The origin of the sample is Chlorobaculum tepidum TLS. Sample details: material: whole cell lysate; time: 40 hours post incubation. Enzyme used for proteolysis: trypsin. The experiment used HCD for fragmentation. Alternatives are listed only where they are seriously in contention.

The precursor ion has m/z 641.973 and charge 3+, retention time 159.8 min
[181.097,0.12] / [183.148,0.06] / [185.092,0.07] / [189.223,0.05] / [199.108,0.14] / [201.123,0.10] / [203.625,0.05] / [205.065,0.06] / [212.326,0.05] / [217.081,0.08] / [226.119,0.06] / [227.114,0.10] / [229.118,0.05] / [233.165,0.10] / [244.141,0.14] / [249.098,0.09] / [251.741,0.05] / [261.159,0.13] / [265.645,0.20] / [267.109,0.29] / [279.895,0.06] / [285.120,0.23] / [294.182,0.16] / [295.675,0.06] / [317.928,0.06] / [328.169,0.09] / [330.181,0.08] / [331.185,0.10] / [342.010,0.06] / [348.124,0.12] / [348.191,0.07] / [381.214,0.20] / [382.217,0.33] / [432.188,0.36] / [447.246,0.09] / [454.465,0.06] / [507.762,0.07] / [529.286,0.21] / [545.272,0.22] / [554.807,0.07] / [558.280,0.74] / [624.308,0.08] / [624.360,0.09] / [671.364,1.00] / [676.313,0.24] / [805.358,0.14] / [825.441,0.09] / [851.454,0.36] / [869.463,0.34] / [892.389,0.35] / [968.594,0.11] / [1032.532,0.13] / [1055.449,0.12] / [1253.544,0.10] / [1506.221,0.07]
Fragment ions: y2 = 285.120, y3 = 432.188, y4 = 545.272, y5 = 676.313, y6 = 805.358, y7 = 892.389, y8 = 1055.449, y10 = 1253.544, b2 = 244.141, b4 = 558.280, b5 = 671.364, b7 = 869.463, b8 = 1032.532, y2-H2O = 267.109, b2-NH3 = 227.114, b7-H2O = 851.454, b8-H2O²⁺ = 507.762, int PT-H2O = 181.097, int PT = 199.108, int SE = 217.081, int LF-CO = 233.165, int LF = 261.159, int SEM = 348.124
Peptide candidates:
1. SRWQLPTYSEMLFEH - 0.99
Mods: none | Molecular formula: C88H126N22O25S | Monoisotopic mass: 1922.8985 Da | Explained intensity: 65% | Protein: Glutamine synthetase (glnA, Q8KCK4) | Protein positions: 700-714 | Species: Chlorobaculum tepidum | Observed mass: 1922.897 Da